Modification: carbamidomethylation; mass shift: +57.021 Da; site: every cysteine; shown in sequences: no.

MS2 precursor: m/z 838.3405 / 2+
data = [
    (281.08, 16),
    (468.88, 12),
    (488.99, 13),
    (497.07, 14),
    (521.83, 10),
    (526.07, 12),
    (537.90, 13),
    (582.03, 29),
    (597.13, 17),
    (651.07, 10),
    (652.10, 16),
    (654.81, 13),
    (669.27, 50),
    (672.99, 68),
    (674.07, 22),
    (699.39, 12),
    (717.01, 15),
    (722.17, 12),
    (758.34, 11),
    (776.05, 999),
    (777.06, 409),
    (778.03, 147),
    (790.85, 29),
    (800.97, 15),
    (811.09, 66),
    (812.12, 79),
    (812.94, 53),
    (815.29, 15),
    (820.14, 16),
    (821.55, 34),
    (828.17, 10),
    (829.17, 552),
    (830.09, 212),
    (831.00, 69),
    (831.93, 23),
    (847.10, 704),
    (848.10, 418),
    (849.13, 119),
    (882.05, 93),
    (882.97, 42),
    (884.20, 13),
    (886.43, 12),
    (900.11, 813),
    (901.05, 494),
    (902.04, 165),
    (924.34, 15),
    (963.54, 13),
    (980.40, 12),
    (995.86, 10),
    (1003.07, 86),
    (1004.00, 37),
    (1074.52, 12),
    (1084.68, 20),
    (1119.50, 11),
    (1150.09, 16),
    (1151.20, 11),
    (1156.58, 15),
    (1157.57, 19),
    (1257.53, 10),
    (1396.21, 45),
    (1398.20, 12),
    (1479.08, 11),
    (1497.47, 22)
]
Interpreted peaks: y7 (776.05), y8 +A (847.10), y10 +GV (1003.07), b5 (672.99), b8 +GVA (900.11), b13 (1396.21), b14 +T (1497.47), b7-18 (811.09), b7-17 (812.12), b8-18 (882.05), b5 isotope (674.07), y7 isotope (777.06), b7-17 isotope (812.94), y8 isotope (848.10), b8-18 isotope (882.97), b8 isotope (901.05), y10 isotope (1004.00)
Match: YCSDFGVAPGDNLTC
Estimated probability: 0.90
Not ruled out: none
Theoretical neutral mass: 1674.6654 Da
Matched intensity: 70%
Observed mass: 1674.666 Da
Residues the ladder does not order: Y1-F5, G6-V7, P9-L13

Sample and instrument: Cleaved with trypsin. MS2 fragmentation method: CID. Low-resolution MS/MS; allow 0.5 m/z on fragment masses.